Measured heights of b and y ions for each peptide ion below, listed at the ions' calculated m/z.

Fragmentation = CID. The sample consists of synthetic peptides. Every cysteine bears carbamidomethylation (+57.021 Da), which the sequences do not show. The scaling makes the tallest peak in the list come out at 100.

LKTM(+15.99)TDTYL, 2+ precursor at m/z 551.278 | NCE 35
242.186 16 b2
295.165 22 y2
296.162 3 b5 2+
343.234 3 b3
396.213 6 y3
404.199 3 b7 2+
485.731 32 b8 2+
490.269 11 b4
494.736 7 y8 2+
511.240 8 y4
591.317 9 b5
612.288 11 y5
706.344 16 b6
759.323 3 y6
807.392 38 b7
860.371 35 y7
970.455 100 b8
988.466 4 y8

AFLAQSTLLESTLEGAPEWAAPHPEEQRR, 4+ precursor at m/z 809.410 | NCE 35
332.197 7 b3
373.860 1 y9 3+
397.539 1 y10 3+
403.234 6 b4
407.712 3 y6 2+
459.279 1 y3
476.241 1 y7 2+
502.580 1 y12 3+
524.768 7 y8 2+
531.293 7 b5
534.931 26 y13 3+
558.610 5 y14 3+
560.286 7 y9 2+
577.617 2 y15 3+
588.321 2 y4
595.805 4 y10 2+
618.325 4 b6
620.631 4 y16 3+
658.326 7 y17 3+
688.845 12 y11 2+
692.008 7 y18 3+
717.364 7 y5
719.372 5 b7
721.019 9 y19 3+
753.366 15 y12 2+
764.033 9 y20 3+
801.892 69 y13 2+
814.417 2 y6
832.456 6 b8
837.411 17 y14 2+
865.922 100 y15 2+
873.105 13 y23 3+
902.116 24 y24 3+
930.443 82 y16 2+
944.802 25 y25 3+
945.540 38 b9
951.476 3 y7
968.481 43 y26 3+
986.985 24 y17 2+
1006.176 57 y27 3+
1020.840 3 b28 3+
1037.509 6 y18 2+
1048.528 2 y8
1074.583 10 b10
1081.025 3 y19 2+
1145.546 5 y20 2+
1161.615 4 b11
1258.630 2 y22 2+
1262.663 3 b12
1352.670 1 y24 2+
1375.747 1 b13
1632.848 1 b16

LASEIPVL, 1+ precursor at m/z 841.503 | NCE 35
328.223 50 y3
401.203 21 b4
441.307 8 y4
514.287 100 b5
611.340 5 b6
657.382 4 y6
710.408 43 b7

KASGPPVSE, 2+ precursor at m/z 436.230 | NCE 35
148.060 17 y1
200.139 5 b2
235.092 74 y2
287.171 4 b3
334.161 3 y3
344.193 7 b4
362.703 12 b8 2+
528.266 9 y5
538.298 3 b6
585.288 6 y6
637.367 100 b7
672.320 8 y7
724.399 39 b8

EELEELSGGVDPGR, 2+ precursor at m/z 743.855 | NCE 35
259.092 5 b2
329.193 100 y3
372.177 10 b3
444.220 47 y4
501.219 4 b4
543.289 9 y5
558.270 1 y11 2+
600.310 19 y6
614.812 11 y12 2+
630.262 7 b5
657.331 52 y7
830.378 15 b7
857.448 19 y9
887.399 6 b8
944.421 6 b9
986.490 17 y10
1043.489 45 b10
1115.533 12 y11
1158.516 49 b11
1228.617 7 y12
1312.590 2 b13

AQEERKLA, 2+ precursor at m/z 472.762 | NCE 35
200.103 14 b2
203.139 5 y2
329.146 4 b3
331.234 1 y3
371.696 5 b6 2+
373.214 5 y6 2+
428.238 100 b7 2+
437.243 22 y7 2+
458.188 5 b4
487.335 13 y4
614.289 3 b5
616.378 11 y5
742.384 16 b6
745.420 27 y6

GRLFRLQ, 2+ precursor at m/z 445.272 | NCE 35
147.076 13 y1
214.130 14 b2
260.160 12 y2
282.169 1 y4 2+
315.695 100 b5 2+
327.214 5 b3
338.711 3 y5 2+
372.237 30 b6 2+
416.262 25 y3
474.282 14 b4
563.330 39 y4
630.383 3 b5
676.414 63 y5
743.468 4 b6

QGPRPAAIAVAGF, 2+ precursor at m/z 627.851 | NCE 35
223.108 4 y2
294.145 12 y3
393.213 6 y4
396.230 8 b8 2+
431.748 77 b9 2+
439.241 3 b4
464.250 7 y5
481.283 100 b10 2+
486.785 1 y10 2+
516.801 93 b11 2+
535.311 2 y11 2+
536.294 12 b5
545.312 74 b12 2+
577.334 5 y6
607.331 3 b6
678.368 5 b7
791.452 17 b8
816.461 2 y9
862.489 31 b9
961.558 38 b10
1032.595 4 b11
1089.616 1 b12

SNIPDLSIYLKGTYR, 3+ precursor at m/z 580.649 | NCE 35
202.082 10 b2
315.166 9 b3
664.864 5 y11 2+
713.390 100 y12 2+
769.932 14 y13 2+

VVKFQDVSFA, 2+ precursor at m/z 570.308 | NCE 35
199.144 14 b2
237.123 31 y2
301.687 3 b5 2+
324.155 41 y3
327.239 10 b3
408.734 2 b7 2+
423.224 18 y4
452.250 7 b8 2+
471.240 2 y8 2+
474.307 8 b4
520.774 4 y9 2+
525.785 65 b9 2+
538.251 40 y5
602.366 50 b5
666.309 7 y6
717.393 16 b6
813.378 43 y7
816.461 100 b7
903.493 53 b8
941.473 83 y8
1040.541 3 y9
1050.562 2 b9

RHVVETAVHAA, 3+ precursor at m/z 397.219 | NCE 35
147.587 7 b2 2+
161.092 10 y2
197.121 27 b3 2+
199.113 7 y4 2+
234.632 13 y5 2+
246.656 97 b4 2+
285.156 27 y6 2+
294.167 53 b2
298.151 30 y3
311.177 100 b5 2+
349.677 13 y7 2+
361.701 97 b6 2+
393.236 7 b3
446.754 7 b8 2+
448.745 10 y9 2+
468.257 47 y5
492.304 50 b4
515.283 43 b9 2+
517.275 7 y10 2+
550.802 10 b10 2+
569.304 77 y6
621.347 23 b5
698.347 100 y7
793.432 3 b7
797.415 7 y8
892.500 7 b8

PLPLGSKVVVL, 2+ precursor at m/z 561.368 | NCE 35
211.144 10 b2
231.170 4 y2
308.197 1 b3
396.753 1 b8 2+
421.281 4 b4
429.307 1 y4
446.287 3 b9 2+
456.300 100 y9 2+
478.302 2 b5
495.821 15 b10 2+
512.842 3 y10 2+
565.334 4 b6
644.434 2 y6
693.429 2 b7
701.456 11 y7
792.498 2 b8
814.540 2 y8
891.566 10 b9
911.592 55 y9
990.635 3 b10